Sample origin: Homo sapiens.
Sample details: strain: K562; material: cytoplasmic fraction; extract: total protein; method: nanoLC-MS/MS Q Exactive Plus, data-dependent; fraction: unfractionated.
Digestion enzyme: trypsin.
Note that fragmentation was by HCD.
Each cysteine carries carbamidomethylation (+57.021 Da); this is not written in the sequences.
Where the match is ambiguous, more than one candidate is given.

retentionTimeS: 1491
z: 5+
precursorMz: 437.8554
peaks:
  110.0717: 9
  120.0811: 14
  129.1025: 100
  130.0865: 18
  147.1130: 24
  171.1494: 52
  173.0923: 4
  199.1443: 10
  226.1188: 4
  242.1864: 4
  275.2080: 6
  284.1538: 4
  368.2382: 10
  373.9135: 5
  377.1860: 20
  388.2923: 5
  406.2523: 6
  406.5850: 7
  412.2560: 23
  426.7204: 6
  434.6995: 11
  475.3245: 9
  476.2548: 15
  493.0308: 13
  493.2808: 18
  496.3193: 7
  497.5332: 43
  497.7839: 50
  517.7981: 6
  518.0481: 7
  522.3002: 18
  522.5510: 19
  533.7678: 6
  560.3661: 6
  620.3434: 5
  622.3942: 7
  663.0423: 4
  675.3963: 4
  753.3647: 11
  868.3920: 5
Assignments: 147.1130 -> y1, 275.2080 -> y2, 388.2923 -> y3, 475.3245 -> y4, 622.3942 -> y5, 496.3193 -> y8²⁺, 560.3661 -> y9²⁺, 373.9135 -> y9³⁺, 412.2560 -> y10³⁺, 675.3963 -> y11²⁺, 663.0423 -> y17³⁺, 199.1443 -> b2, 476.2548 -> b9²⁺, 533.7678 -> b10²⁺, 129.1025 -> y1-H2O, 130.0865 -> y1-NH3, 171.1494 -> a2, 110.0717 -> imm. H, 120.0811 -> imm. F
Rank 1: VVHRTATADDKKLQFSLKK
Match confidence: secure
PTMs: none
Error: +1.2 ppm
Bond coverage: 10 of 18